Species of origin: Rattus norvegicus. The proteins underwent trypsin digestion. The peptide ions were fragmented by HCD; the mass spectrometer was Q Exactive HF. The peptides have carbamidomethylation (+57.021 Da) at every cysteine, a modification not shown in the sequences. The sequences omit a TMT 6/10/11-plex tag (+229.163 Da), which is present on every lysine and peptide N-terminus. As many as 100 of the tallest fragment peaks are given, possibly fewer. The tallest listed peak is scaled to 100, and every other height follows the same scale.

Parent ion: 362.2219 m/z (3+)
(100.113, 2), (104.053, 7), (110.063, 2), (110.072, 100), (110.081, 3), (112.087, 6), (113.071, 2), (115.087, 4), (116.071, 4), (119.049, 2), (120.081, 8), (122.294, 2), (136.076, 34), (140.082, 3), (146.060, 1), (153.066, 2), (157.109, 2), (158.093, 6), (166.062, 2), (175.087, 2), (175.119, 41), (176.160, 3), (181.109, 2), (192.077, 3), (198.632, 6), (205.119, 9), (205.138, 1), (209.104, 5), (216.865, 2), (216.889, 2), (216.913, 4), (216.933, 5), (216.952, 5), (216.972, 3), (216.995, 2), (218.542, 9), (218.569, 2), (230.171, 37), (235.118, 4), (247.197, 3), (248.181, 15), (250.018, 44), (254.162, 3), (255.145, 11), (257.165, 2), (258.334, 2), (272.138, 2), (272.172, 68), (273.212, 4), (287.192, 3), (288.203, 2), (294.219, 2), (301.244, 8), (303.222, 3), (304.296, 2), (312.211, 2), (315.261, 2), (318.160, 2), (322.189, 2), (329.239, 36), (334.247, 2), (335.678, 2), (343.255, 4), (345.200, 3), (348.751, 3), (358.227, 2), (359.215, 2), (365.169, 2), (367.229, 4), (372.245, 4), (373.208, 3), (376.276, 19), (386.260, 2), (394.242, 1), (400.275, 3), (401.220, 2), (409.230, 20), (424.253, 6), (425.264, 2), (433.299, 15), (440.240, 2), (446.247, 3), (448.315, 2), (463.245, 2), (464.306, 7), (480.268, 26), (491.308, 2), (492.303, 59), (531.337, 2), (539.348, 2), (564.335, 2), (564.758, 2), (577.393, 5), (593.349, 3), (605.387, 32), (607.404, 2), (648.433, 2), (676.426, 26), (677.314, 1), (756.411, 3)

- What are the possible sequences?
  VYLAHPR [high]

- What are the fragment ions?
  110.072 imm H
112.087 imm R-17
136.076 imm Y
157.109 y1-18
158.093 y1-17
175.119 y1
181.109 internal-AH-28
205.119 y3^2
209.104 internal-AH
230.171 tag ion
235.118 internal-HP
254.162 y2-18
255.145 y2-17
272.172 y2
301.244 a1
322.189 internal-LAH
329.239 b1
409.230 y3
463.245 y4-17
464.306 a2
480.268 y4
492.303 b2
577.393 a3
593.349 y5
605.387 b3
648.433 a4
676.426 b4
756.411 y6

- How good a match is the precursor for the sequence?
  The expected m/z is 362.2203, making the error +4.3 ppm.

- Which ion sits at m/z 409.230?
  The annotation at m/z 409.230 is y3, which stands for the last 3 residues (HPR), charge 1+.

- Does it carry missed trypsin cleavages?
  Missed sites: 0.